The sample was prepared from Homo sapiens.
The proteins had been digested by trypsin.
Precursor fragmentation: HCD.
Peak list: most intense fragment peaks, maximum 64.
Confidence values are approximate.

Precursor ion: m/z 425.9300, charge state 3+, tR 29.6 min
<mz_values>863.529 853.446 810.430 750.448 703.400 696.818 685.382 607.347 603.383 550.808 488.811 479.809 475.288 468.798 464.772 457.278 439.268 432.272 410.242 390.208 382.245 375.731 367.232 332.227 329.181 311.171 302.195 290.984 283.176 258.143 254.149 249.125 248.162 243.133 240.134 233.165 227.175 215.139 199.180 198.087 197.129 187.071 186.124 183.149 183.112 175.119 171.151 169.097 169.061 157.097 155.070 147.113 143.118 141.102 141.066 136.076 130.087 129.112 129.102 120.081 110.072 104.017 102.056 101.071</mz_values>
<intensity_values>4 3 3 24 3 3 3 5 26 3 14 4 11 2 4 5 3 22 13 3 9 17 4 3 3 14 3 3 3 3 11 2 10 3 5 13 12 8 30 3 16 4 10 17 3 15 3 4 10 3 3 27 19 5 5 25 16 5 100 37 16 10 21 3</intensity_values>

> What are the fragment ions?
- 147.11: y1
- 475.29: y4
- 603.38: y5
- 302.20: y5++
- 750.45: y6
- 375.73: y6++
- 863.53: y7
- 432.27: y7++
- 488.81: y8++
- 187.07: b2
- 129.10: y1-H2O
- 130.09: y1-NH3
- 457.28: y4-H2O
- 479.81: y8-H2O++
- 169.06: b2-H2O
- 102.06: a1
- 311.17: int EKA-H2O
- 329.18: int EKA
- 120.08: imm F

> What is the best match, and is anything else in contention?
EGIILFKEKAK
How sure: 0.90

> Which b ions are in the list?
b2.